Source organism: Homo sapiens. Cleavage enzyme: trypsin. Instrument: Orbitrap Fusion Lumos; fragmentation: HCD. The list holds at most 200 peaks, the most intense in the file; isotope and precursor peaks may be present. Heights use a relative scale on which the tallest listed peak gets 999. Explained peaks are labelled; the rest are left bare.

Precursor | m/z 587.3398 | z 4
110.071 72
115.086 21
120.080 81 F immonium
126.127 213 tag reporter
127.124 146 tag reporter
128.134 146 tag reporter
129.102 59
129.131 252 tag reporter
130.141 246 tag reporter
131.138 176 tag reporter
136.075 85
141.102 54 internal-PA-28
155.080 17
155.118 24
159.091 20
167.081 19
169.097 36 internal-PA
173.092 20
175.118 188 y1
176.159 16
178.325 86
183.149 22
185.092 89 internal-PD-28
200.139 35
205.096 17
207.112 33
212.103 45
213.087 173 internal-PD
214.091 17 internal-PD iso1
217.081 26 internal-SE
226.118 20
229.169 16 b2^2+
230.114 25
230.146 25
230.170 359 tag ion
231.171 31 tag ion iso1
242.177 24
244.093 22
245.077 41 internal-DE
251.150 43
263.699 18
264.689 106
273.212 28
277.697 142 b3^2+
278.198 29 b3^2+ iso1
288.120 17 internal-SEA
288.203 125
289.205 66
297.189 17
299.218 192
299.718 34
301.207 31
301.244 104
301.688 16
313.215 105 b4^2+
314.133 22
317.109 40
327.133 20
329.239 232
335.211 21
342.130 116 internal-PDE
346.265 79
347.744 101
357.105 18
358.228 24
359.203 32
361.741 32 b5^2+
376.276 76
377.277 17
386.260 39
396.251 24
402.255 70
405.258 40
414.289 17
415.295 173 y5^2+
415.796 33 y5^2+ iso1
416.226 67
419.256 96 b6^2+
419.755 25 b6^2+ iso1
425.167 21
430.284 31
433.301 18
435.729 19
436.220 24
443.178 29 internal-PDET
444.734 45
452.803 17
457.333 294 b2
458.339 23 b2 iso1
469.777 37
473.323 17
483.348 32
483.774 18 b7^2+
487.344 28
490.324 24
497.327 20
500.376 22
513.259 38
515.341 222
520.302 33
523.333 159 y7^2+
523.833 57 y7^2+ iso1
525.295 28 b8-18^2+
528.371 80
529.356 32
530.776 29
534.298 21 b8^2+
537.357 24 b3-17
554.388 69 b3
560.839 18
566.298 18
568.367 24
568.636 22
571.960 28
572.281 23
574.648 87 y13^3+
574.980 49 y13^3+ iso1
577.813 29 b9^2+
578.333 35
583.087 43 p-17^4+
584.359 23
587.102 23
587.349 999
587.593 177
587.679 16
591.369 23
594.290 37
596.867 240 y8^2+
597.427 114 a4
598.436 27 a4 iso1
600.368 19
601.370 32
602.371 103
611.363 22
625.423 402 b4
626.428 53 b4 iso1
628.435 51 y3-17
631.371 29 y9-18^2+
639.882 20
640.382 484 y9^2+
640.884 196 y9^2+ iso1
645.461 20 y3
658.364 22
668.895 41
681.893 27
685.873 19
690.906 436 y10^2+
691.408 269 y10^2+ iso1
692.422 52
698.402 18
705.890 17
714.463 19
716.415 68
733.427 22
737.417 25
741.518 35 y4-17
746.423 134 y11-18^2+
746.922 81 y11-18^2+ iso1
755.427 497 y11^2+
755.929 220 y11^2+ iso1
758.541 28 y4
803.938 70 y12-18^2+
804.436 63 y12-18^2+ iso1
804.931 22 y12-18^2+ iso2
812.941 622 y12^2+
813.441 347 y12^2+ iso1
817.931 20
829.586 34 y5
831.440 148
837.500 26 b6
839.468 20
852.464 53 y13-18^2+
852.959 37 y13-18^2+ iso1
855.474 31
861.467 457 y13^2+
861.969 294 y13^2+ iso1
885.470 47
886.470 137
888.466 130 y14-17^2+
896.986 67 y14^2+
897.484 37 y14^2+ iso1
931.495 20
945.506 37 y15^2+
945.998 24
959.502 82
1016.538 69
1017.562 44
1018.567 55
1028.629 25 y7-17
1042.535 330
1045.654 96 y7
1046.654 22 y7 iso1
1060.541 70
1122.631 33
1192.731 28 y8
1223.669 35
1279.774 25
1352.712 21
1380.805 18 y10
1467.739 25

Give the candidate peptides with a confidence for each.
VK[+229.1629]PAPDETSFSEALLK[+229.1629]R
Probability: 99%

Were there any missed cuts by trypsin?
It contains 1, located after K16.

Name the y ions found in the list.
y1, y3, y4, y5, y7, y8, y9, y10, y11, y12, y13, y14 and y15.